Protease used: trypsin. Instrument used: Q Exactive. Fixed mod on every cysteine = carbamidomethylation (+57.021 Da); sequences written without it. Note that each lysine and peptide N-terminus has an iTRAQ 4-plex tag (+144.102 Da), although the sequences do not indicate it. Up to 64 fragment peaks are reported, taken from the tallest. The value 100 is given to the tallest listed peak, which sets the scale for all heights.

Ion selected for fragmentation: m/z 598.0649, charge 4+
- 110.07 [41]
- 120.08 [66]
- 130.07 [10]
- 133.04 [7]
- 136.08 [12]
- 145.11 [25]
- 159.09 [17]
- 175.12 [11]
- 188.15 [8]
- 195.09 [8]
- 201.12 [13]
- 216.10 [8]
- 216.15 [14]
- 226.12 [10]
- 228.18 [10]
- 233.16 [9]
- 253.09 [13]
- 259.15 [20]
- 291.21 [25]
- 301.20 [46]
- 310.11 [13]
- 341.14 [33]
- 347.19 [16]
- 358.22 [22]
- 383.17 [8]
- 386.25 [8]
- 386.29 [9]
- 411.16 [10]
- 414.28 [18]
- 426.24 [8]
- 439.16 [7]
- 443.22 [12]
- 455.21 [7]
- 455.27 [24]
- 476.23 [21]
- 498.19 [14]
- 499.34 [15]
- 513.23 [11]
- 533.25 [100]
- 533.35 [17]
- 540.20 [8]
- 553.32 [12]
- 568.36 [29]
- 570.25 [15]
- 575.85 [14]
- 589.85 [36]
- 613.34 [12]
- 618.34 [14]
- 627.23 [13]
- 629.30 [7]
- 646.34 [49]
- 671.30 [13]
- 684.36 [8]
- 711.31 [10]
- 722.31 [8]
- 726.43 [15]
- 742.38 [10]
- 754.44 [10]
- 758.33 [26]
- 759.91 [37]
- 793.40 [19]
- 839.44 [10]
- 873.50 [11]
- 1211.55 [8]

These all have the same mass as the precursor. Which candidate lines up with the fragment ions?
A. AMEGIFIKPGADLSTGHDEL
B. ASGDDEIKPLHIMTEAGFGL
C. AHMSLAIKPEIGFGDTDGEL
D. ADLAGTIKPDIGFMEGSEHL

Final answer: A, AMEGIFIKPGADLSTGHDEL. Tally of matched b and y ions: 14 for A, 1 for B, 2 for C and 2 for D.

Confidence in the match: high
Fragment matches:
* 110.07 = Imm-H
* 120.08 = Imm-F
* 145.11 = cleaved tag
* 188.15 = a1
* 195.09 = GH internal
* 201.12 = LS internal
* 216.15 = b1
* 226.12 = PGA internal
* 253.09 = HD internal
* 310.11 = GHD internal
* 341.14 = PGAD internal
* 347.19 = b2
* 383.17 = STGH internal
* 386.29 = IK internal
* 411.16 = TGHD internal
* 439.16 = GHDE internal
* 476.23 = b3
* 513.23 = y4
* 533.25 = b4
* 533.35 = FIK internal
* 570.25 = y5
* 589.85 = b8 2+
* 618.34 = a5
* 646.34 = b5
* 671.30 = y6
* 742.38 = y13 2+
* 758.33 = y7
* 759.91 = b12 2+
* 793.40 = b6
* 1211.55 = y12